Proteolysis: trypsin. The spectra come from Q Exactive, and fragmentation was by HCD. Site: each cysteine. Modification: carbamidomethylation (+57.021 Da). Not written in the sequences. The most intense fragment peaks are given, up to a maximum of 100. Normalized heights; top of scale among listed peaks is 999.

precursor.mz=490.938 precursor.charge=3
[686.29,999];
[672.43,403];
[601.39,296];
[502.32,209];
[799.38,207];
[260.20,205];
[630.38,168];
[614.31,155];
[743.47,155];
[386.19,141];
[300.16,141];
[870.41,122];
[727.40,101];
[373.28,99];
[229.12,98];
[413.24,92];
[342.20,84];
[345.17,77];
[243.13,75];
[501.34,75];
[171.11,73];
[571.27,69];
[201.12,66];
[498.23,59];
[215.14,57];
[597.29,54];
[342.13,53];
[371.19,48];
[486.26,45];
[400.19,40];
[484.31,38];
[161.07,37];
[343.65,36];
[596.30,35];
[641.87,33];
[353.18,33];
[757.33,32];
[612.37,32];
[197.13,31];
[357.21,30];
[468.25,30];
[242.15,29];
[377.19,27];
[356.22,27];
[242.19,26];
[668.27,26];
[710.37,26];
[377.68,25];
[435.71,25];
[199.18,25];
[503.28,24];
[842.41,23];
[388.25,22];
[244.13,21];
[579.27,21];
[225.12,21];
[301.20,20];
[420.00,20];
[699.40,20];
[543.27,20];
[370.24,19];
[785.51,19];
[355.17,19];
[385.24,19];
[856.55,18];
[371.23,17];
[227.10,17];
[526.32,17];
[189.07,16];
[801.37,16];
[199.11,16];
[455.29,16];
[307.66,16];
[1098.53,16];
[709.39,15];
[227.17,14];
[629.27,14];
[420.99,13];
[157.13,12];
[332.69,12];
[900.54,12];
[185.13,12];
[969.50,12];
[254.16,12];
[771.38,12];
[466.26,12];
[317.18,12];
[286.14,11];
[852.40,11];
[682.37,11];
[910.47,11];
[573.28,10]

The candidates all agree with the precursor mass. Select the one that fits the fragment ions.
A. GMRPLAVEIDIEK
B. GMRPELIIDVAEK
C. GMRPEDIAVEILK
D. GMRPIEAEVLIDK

Option C: GMRPEDIAVEILK. Per candidate, the matched b and y ions number 3 for A, 6 for B, 20 for C and 3 for D.

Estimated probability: 99%
Ion assignments:
- 260.20: y2+
- 373.28: y3+
- 502.32: y4+
- 601.39: y5+
- 301.20: y5++
- 672.43: y6+
- 785.51: y7+
- 900.54: y8+
- 641.87: y11++
- 189.07: b2+
- 345.17: b3+
- 571.27: b5+
- 286.14: b5++
- 686.29: b6+
- 343.65: b6++
- 799.38: b7+
- 400.19: b7++
- 870.41: b8+
- 435.71: b8++
- 1098.53: b10+
- 242.19: y2-H2O+
- 484.31: y4-H2O+
- 852.40: b8-H2O+
- 161.07: a2+
- 317.18: a3+
- 543.27: a5+
- 771.38: a7+
- 842.41: a8+
- 157.13: int IA-CO
- 171.11: int AV
- 185.13: int IA
- 199.11: int PE-CO
- 199.18: int IL-CO
- 201.12: int DI-CO
- 215.14: int EI-CO
- 225.12: int EI-H2O
- 227.10: int PE
- 227.17: int IL
- 229.12: int DI
- 243.13: int EI
- 254.16: int RP
- 300.16: int DIA
- 342.13: int PED
- 342.20: int VEI
- 356.22: int EIL
- 413.24: int IAVE
- 455.29: int VEIL
- 498.23: int RPED
Likely also present: KDIEQILELQLK, charge 3, m/z 490.62; its peaks: b2+ 244.13, b3+ 357.21, y3+ 388.25, b4+ 486.26, y4+ 501.34, b5+ 614.31, y5+ 630.38, b6+ 727.40, y6+ 743.47, y7+ 856.55